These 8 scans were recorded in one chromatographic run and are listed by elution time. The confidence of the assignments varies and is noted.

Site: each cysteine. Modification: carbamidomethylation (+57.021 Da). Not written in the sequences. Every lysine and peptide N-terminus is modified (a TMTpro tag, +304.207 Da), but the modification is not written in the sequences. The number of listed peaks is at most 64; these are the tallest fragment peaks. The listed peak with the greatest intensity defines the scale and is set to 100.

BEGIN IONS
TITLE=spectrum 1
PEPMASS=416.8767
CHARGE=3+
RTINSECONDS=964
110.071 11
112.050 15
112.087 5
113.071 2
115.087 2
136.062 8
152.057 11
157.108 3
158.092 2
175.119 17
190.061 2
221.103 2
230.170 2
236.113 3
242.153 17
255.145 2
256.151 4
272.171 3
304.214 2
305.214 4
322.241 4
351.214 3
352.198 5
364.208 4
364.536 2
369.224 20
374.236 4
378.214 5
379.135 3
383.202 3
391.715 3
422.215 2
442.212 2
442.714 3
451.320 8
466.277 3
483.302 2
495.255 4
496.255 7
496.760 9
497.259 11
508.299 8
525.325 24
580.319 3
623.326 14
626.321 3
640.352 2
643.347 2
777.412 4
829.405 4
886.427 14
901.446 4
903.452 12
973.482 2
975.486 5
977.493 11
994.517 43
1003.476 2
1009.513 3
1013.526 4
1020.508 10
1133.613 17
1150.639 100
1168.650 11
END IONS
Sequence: S(ph)HDRPPR
ID confidence: secure, 99%
Other possibilities: none close
Modified residues: phosphorylation on S1
Calculated mass: 1247.6097 Da
Fragment ions:
- 525.325: y4+
- 369.224: y3+
- 175.119: y1+
- 623.326: y5-NH3+
- 110.071: imm. H
- 508.299: y4-NH3+
- 112.087: imm. R-NH3
- 352.198: y3-NH3+
- 256.151: b2-H3PO4++
- 305.214: whole tag
- 777.412: y6+
- 391.715: b4-H3PO4++
- 272.171: y2+
- 157.108: y1-H2O+
- 351.214: y3-H2O+
- 626.321: b3-H3PO4+
- 158.092: y1-NH3+
- 255.145: y2-NH3+
- 640.352: y5+

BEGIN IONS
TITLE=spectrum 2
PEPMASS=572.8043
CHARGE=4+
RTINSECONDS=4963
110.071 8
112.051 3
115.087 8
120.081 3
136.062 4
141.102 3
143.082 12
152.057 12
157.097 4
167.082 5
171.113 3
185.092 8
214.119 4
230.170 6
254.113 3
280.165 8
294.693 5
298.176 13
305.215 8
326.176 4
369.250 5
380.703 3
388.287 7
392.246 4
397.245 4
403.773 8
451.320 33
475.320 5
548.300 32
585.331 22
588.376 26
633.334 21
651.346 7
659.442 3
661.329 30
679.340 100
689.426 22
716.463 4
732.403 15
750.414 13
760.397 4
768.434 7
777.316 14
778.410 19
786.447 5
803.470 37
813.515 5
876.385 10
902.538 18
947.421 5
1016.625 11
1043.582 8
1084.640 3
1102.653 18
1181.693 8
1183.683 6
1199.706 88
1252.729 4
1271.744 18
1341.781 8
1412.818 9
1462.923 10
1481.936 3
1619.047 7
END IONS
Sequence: SS(ph)SMVAAAPSLVNTHK
ID confidence: uncertain, 55%
Other possibilities: SSS(ph)MVAAAPSLVNTHK [uncertain, 40%]
Too few site-determining ions to place the modification firmly.
Fragment ions under the best match:
- 679.340: b4-H3PO4+
- 1199.706: y8+
- 803.470: y4+
- 451.320: y1+
- 588.376: y2+
- 689.426: y3+
- 778.410: b5-H3PO4+
- 902.538: y5+
- 1102.653: y7+
- 777.316: b4+
- 298.176: PSL internal
- 143.082: AA internal
- 876.385: b5+
- 1412.818: y11+
- 185.092: PS internal
- 115.087: AA-CO internal
- 110.071: imm. H
- 1181.693: y8-H2O+
- 1341.781: y10+
- 280.165: PSL-H2O internal
- 305.215: whole tag
- 294.693: y2++
- 947.421: b6+
- 167.082: PS-H2O internal
- 786.447: y4-NH3+
- 397.245: PSLV internal
- 1252.729: y9-H2O+
- 157.097: PS-CO internal
- 214.119: VN internal
- 392.246: b1+
- 1084.640: y7-H2O+
- 171.113: VA internal

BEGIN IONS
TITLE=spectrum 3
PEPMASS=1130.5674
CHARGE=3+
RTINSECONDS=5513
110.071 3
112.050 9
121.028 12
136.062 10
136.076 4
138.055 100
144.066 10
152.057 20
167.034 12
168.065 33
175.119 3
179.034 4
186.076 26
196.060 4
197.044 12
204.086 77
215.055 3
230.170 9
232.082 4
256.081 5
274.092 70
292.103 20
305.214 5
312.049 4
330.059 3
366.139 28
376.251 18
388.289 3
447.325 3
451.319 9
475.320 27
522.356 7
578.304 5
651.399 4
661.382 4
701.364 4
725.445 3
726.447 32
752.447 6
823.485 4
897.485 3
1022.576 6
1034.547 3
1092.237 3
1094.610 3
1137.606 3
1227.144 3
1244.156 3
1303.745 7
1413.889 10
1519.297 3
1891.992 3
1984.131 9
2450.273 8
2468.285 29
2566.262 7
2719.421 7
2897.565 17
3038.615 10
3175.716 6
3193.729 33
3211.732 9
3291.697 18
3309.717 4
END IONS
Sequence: AVPAT(ph)PPRTGS(ph)PLTVATGNDQAATEAK
ID confidence: favoured, 65%
Other possibilities: AVPAT(ph)PPRT(ph)GSPLTVATGNDQAATEAK [outside chance, 5%]; AVPAT(ph)PPRTGSPLTVAT(ph)GNDQAATEAK [outside chance, 5%]
Too few site-determining ions to place the modification firmly.
Fragment ions under the best match:
- 726.447: b5-H3PO4+
- 2468.285: y22-H3PO4+
- 475.320: b2+
- 376.251: b1+
- 451.319: y1+
- 522.356: y2+
- 2566.262: y22+
- 752.447: y4+
- 1022.576: y7+
- 305.214: whole tag
- 701.364: b11-H3PO4++
- 651.399: y3+
- 823.485: y5+
- 447.325: a2+
- 1137.606: y8+
- 897.485: y15++

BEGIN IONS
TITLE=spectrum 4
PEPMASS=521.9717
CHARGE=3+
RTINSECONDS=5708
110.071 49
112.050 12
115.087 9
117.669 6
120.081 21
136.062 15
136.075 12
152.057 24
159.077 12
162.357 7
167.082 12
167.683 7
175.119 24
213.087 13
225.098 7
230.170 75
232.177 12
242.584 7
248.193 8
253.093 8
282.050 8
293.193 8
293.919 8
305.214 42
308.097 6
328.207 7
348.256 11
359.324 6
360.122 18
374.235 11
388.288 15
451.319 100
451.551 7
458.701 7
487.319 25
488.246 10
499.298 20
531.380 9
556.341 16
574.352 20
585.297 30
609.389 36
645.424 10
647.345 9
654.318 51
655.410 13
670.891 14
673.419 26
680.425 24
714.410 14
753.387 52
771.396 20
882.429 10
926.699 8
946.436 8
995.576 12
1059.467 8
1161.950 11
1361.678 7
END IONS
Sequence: S(ph)LSVIASAK
ID confidence: secure, 99%
Other possibilities: none close
Modified residues: phosphorylation on S1
Calculated mass: 1562.8930 Da
Fragment ions:
- 451.319: y1+
- 753.387: b4-H2O+
- 654.318: b3-H2O+
- 305.214: whole tag
- 609.389: y3+
- 585.297: b2+
- 673.419: b4-H3PO4+
- 487.319: b2-H3PO4+
- 680.425: y4+
- 574.352: b3-H3PO4+
- 771.396: b4+

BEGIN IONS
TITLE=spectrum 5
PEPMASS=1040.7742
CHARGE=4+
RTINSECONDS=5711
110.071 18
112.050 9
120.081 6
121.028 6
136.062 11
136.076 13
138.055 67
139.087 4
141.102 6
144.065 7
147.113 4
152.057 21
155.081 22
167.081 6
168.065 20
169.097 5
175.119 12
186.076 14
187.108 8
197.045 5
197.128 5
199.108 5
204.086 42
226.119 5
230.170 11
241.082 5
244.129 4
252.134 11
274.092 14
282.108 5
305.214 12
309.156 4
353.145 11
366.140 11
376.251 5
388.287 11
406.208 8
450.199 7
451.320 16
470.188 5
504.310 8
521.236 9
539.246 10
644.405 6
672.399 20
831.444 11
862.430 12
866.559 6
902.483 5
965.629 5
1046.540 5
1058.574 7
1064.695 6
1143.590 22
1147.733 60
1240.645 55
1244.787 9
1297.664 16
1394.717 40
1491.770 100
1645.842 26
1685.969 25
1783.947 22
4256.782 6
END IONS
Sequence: EKVVT(ph)PPAASDIPADS(ph)PAPGPPGPPGSAGPPGPPGPR
ID confidence: favoured, 80%
Other possibilities: EKVVTPPAAS(ph)DIPADS(ph)PAPGPPGPPGSAGPPGPPGPR [outside chance, 5%]
Too few site-determining ions to place the modification firmly.
Fragment ions under the best match:
- 1491.770: y17+
- 1147.733: b5-H3PO4+
- 1240.645: y14+
- 1394.717: y16+
- 1645.842: y19+
- 1685.969: b11-H3PO4+
- 1783.947: b11+
- 155.081: PG internal
- 1143.590: y13+
- 1297.664: y15+
- 305.214: whole tag
- 175.119: y1+
- 252.134: PGP internal
- 831.444: y9+
- 539.246: PPAASD internal
- 1244.787: b6-H3PO4+
- 406.208: PGPPG internal
- 1064.695: b4+
- 866.559: b2+
- 141.102: PA-CO internal
- 965.629: b3+
- 902.483: y10+
- 1046.540: y12+
- 226.119: APG internal
- 169.097: PA internal
- 309.156: GPPG internal

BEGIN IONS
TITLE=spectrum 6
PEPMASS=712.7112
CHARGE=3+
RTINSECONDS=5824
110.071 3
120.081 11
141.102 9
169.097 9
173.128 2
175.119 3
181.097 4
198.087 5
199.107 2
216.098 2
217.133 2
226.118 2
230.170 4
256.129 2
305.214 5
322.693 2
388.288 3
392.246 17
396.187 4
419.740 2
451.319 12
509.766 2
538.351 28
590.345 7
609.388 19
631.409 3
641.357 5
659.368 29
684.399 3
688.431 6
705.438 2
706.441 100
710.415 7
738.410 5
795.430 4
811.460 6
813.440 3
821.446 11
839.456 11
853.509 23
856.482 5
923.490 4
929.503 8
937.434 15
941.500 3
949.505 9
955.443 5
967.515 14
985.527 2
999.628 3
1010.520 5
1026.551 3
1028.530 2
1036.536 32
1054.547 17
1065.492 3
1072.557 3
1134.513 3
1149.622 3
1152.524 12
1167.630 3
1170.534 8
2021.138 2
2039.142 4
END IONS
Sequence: SPTS(ph)PTQSLFPASK
ID confidence: secure, 98%
Other possibilities: none close
Modified residues: phosphorylation on S4
Calculated mass: 2135.1161 Da
Fragment ions:
- 706.441: y4+
- 659.368: b4-H3PO4+
- 538.351: y2+
- 853.509: y5+
- 609.388: y3+
- 392.246: b1+
- 937.434: b6-H2O+
- 1152.524: b8-H2O+
- 451.319: y1+
- 120.081: imm. F
- 169.097: PA internal
- 141.102: PA-CO internal
- 1170.534: b8+
- 590.345: b3+
- 688.431: y4-H2O+
- 198.087: QS-H2O internal
- 305.214: whole tag
- 955.443: b6+
- 181.097: PT-H2O internal
- 1065.492: b7-H2O+
- 1072.557: b8-H3PO4+
- 985.527: b7-H3PO4+
- 216.098: QS internal
- 199.107: PT internal
- 256.129: PAS internal

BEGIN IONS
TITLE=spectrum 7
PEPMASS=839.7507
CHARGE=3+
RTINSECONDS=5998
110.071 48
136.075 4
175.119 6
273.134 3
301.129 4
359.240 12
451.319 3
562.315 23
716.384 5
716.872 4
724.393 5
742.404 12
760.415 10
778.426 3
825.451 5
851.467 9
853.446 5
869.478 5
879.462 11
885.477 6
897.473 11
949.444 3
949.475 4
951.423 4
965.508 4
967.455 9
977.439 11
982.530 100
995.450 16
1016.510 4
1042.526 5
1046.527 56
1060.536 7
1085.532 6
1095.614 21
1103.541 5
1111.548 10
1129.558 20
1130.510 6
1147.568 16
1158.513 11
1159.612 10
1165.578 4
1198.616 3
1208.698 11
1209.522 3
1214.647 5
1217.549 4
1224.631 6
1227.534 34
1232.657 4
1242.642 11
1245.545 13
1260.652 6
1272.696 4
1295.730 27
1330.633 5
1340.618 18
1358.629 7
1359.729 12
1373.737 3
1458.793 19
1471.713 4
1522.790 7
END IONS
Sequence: STS(ph)PTHYSLLPSLQM(ox)DALR
ID confidence: favoured, 80%
Other possibilities: ST(ph)SPTHYSLLPSLQM(ox)DALR [outside chance, 15%]; S(ph)TSPTHYSLLPSLQM(ox)DALR [outside chance, 5%]
Too few site-determining ions to place the modification firmly.
Fragment ions under the best match:
- 982.530: y9-CH4SO+
- 1046.527: y9+
- 110.071: imm. H
- 1227.534: b8-H2O+
- 1295.730: y12-CH4SO+
- 562.315: b3-H3PO4+
- 1095.614: y10-CH4SO+
- 1458.793: y13-CH4SO+
- 1340.618: b9-H2O+
- 995.450: b6+
- 1147.568: b8-H3PO4+
- 1245.545: b8+
- 359.240: y3+
- 1359.729: y12+
- 1208.698: y11-CH4SO+
- 1158.513: b7+
- 977.439: b6-H2O+
- 897.473: b6-H3PO4+
- 1159.612: y10+
- 760.415: b5-H3PO4+
- 967.455: a6+
- 1060.536: b7-H3PO4+
- 1358.629: b9+
- 1522.790: y13+
- 1260.652: b9-H3PO4+
- 175.119: y1+
- 885.477: y8-CH4SO+
- 1330.633: a9+
- 1217.549: a8+
- 136.075: imm. Y
- 1272.696: y11+
- 301.129: HY internal
- 949.475: y8+
- 1471.713: b10+
- 273.134: HY-CO internal
- 1373.737: b10-H3PO4+

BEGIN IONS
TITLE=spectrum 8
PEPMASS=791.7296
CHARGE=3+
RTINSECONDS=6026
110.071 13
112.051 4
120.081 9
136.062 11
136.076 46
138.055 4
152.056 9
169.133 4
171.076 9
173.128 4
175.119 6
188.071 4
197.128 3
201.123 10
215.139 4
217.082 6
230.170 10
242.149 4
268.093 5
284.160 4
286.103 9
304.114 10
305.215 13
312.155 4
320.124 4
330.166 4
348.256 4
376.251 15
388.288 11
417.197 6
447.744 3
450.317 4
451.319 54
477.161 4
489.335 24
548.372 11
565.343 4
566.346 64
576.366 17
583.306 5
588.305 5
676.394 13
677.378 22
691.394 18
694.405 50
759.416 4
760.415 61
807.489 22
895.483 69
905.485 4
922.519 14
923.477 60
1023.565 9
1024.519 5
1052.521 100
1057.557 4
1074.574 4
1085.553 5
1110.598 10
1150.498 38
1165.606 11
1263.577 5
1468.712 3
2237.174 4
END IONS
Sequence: ALSDS(ph)YELSTDLQDK
ID confidence: secure, 99%
Other possibilities: none close
Modified residues: phosphorylation on S5
Calculated mass: 2372.1645 Da
Fragment ions:
- 1052.521: b7-H3PO4+
- 566.346: y2+
- 760.415: b5-H3PO4+
- 923.477: b6-H3PO4+
- 451.319: y1+
- 694.405: y3+
- 136.076: imm. Y
- 1150.498: b7+
- 489.335: b2+
- 807.489: y4+
- 677.378: y3-NH3+
- 691.394: b4+
- 576.366: b3+
- 376.251: b1+
- 922.519: y5+
- 676.394: y3-H2O+
- 305.215: whole tag
- 548.372: a3+
- 1165.606: b8-H3PO4+
- 201.123: LS internal
- 304.114: STD internal
- 1110.598: y7+
- 286.103: STD-H2O internal
- 1023.565: y6+
- 217.082: TD internal
- 417.197: LSTD internal
- 1263.577: b8+
- 312.155: ELS-H2O internal
- 348.256: a1+
- 905.485: y5-NH3+
- 242.149: LQ internal
- 173.128: LS-CO internal
- 330.166: ELS internal
- 1468.712: b11-H3PO4+

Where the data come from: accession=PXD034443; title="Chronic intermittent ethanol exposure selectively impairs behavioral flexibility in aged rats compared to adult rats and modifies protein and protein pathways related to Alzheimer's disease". The sample derives from Rattus norvegicus. Sample details: material: hippocampus; time: young adult (8 weeks old at start); extract: phosphopeptide enrichment; tmt mix: ethanol gavage and water gavage rats; fraction: 10. The peptides result from digestion with trypsin. What were the spectra measured on? Q Exactive HF.